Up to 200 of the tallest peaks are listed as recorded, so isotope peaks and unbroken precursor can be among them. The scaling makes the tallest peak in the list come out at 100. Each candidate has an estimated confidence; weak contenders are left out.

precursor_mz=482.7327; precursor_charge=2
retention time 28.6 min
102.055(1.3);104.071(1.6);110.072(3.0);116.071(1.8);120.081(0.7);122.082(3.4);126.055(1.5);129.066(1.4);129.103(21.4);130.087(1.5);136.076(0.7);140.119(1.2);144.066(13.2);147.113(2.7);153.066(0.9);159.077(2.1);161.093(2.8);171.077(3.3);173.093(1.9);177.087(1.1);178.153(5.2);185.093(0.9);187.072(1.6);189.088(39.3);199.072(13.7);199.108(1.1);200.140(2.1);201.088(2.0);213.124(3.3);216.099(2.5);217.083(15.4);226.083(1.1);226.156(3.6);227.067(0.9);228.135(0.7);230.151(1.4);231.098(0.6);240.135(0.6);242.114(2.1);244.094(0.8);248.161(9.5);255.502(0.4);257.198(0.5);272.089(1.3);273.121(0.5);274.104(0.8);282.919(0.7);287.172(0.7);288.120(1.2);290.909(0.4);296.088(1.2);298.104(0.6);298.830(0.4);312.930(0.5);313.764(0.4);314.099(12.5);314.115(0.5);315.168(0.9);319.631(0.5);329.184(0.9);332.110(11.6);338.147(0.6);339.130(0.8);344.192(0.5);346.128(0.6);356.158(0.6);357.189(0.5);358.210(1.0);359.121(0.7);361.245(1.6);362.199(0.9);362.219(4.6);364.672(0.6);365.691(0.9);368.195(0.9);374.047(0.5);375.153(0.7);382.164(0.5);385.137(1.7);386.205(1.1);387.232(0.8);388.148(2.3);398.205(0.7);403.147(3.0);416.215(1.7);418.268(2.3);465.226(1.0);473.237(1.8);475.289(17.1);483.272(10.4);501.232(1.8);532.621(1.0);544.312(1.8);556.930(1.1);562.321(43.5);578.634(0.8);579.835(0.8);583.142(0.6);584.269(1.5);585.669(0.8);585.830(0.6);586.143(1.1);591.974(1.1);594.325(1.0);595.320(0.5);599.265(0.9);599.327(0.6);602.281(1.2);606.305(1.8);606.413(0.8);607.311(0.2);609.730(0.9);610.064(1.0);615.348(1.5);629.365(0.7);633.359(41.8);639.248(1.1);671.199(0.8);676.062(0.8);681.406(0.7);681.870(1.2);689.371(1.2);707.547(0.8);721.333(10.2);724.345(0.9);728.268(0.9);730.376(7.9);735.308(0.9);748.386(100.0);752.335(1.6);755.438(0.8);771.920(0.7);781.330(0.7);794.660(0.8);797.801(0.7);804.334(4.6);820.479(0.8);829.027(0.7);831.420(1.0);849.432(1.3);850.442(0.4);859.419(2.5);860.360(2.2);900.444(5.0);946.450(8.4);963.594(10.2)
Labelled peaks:
147.113 → y1 +K
248.161 → y2 +T
361.245 → y3 +L
418.268 → y4 +G
475.289 → y5 +G
562.321 → y6 +S
633.359 → y7 +A
748.386 → y8 +D
849.432 → y9 +T
217.083 → b2 +DT
332.110 → b3 +D
403.147 → b4 +A
129.103 → y1-H2O
130.087 → y1-NH3
230.151 → y2-H2O
544.312 → y6-H2O
615.348 → y7-H2O
730.376 → y8-H2O
365.691 → y8-H2O++
831.420 → y9-H2O
416.215 → y9-H2O++
199.072 → b2-H2O
314.099 → b3-H2O
385.137 → b4-H2O
189.088 → a2
375.153 → a4
159.077 → int AS
187.072 → int DA
216.099 → int ASG
228.135 → int GGL
273.121 → int ASGG
274.104 → int DAS
288.120 → int TDA
315.168 → int SGGL
329.184 → int GGLT
850.442 → y9 M+1
Ranked matches:
- DTDASGGLTK, probability 0.99
PTMs: none
Molecular formula: C38H65N11O18
Intensity explained: 67%
Backbone bonds with an ion: 9 of 9
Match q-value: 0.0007
Protein match: A-kinase anchor protein 12 (AKAP12, Q02952)
Residues: 1716-1725
Order taken from the database: none
Apparently also in the isolation window: NEDARSMAA (2+, m/z 482.71): y2 161.093, b2 244.094, b3 359.121, y6 606.305, y7 721.333, b7 804.334

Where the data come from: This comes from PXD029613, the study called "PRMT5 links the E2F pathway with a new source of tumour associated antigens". The sample analysed here came from Homo sapiens. Experimental condition: strain: HCT116; material: colon cancer cells. Digestion enzyme: none used. Which instrument? Orbitrap Fusion Lumos.